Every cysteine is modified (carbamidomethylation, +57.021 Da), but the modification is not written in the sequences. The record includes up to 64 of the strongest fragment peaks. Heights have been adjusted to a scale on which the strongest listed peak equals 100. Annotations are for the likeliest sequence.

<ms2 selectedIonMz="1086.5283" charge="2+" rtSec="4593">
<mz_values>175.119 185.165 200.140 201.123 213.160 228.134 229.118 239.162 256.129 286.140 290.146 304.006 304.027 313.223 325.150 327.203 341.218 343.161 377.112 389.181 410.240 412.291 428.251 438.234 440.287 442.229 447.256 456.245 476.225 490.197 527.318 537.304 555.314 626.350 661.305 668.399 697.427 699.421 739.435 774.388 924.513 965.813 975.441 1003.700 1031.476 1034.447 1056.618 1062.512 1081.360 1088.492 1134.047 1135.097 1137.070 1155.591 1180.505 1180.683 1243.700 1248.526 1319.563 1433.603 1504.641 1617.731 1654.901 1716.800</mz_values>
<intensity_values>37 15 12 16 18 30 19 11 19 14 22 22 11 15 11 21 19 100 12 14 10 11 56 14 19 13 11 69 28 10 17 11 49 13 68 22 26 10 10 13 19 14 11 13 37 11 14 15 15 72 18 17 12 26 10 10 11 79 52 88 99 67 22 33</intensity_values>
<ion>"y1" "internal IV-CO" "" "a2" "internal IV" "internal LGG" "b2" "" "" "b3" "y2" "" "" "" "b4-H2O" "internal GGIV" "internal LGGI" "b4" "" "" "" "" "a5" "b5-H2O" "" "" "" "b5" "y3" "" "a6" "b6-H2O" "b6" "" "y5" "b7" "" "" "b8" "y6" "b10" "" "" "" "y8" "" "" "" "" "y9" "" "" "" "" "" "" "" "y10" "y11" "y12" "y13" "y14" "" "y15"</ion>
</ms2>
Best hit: DLGGIVLANACGPCIGQWDR (prob. 90%)
Theoretical neutral mass: 2171.0252 Da; Precursor mass error: +7.8 ppm; Intensity explained: 73%; Cleavages seen: 16 of 19; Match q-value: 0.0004; Source protein: Aconitate hydratase, mitochondrial (ACO2, Q99798); Organism: Homo sapiens; Measured neutral mass: 2171.042 Da; Residues whose order the peaks leave open: D1-L2, P13-C14, G16-Q17

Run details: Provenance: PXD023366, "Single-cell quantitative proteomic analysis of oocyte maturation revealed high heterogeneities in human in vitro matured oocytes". The sample was obtained from Homo sapiens. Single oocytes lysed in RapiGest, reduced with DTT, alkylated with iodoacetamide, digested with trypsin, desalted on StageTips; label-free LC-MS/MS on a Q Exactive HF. Digestion protease: trypsin. Mass spectrometer Q Exactive HF, fragmentation HCD.